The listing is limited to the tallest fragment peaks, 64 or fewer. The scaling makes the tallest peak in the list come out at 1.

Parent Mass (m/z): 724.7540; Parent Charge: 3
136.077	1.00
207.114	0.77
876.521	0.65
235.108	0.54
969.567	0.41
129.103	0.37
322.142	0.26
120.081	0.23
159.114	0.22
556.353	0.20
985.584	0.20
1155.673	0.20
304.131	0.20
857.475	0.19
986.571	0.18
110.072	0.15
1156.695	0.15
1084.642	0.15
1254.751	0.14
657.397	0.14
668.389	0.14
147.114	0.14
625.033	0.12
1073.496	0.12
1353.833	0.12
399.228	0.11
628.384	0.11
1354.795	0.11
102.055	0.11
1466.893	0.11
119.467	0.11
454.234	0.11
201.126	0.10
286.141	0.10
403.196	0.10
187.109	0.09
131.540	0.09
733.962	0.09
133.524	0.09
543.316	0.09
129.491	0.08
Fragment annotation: y1 +K (147.114), y6 (556.353), y7 +T (657.397), y9 +EA (857.475), y10 +K (985.584), y11 +V (1084.642), y12 +A (1155.673), y13 +V (1254.751), y14 +V (1353.833), y15 +I (1466.893), y15++ (733.962), y18++ +GDI (876.521), y20++ +SV (969.567), b2 +YA (235.108), b3 +S (322.142), y1-H2O (129.103), b3-H2O (304.131), b4-H2O (403.196), a2 (207.114), int(SV-CO) (159.114), int(SV) (187.109), int(GDI) (286.141), int(GDII) (399.228), E immonium (102.055), Y immonium (136.077)
Best match: YASVGDIIVVAVKEATPGGVVK (99%)
Matched intensity: 77%
Protein's organism: Acididesulfobacillus acetoxydans
Order not fixed by the main ion series: Y1-A2, G5-I7, E14-A15, P17-V21

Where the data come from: The sample was sourced from Acididesulfobacillus acetoxydans. Sample details: strain: DSM 29876; material: cells; medium: anoxic basal medium with glycerol and yeast extract; time: mid-exponential phase; treatment: nitrate as electron acceptor (20 mM nitrate). The peptides come from proteins digested with trypsin. These are HCD spectra acquired on Orbitrap Exploris 480.